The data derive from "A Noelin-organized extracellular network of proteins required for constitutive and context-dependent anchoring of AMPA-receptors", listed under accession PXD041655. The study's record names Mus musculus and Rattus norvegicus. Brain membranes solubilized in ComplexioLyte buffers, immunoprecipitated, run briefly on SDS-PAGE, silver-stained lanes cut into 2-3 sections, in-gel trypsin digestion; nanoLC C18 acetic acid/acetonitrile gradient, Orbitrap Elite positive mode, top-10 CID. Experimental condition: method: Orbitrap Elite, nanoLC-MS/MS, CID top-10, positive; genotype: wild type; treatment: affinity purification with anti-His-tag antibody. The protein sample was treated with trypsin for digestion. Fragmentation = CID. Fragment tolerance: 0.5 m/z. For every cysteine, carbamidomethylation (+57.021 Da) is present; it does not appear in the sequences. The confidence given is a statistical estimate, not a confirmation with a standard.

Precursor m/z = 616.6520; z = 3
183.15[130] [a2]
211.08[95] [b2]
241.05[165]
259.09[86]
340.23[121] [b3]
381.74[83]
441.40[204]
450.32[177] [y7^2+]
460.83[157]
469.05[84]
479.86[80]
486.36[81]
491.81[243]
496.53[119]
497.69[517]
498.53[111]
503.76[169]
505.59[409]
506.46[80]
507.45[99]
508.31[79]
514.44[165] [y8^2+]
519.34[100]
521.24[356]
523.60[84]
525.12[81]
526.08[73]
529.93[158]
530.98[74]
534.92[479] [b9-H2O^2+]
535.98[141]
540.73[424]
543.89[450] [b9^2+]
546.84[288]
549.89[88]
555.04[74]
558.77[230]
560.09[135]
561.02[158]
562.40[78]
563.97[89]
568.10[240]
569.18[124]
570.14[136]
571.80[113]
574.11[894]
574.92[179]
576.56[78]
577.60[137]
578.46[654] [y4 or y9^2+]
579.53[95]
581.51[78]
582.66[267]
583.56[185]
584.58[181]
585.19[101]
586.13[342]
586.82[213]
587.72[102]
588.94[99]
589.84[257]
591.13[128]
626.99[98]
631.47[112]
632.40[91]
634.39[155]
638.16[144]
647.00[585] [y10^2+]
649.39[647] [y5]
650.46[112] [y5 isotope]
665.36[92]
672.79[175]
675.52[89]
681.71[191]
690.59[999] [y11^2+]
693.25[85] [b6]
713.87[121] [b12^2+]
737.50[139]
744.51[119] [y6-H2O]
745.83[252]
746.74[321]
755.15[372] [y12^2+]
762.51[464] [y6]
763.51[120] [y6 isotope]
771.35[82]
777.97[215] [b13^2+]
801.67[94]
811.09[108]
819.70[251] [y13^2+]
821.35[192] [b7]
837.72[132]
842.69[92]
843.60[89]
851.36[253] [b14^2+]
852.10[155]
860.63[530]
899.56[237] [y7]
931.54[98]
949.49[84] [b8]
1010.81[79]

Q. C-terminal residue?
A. Lysine, symbol K.

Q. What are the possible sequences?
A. (pyro)-QVEESHKQHLARQFK 0.99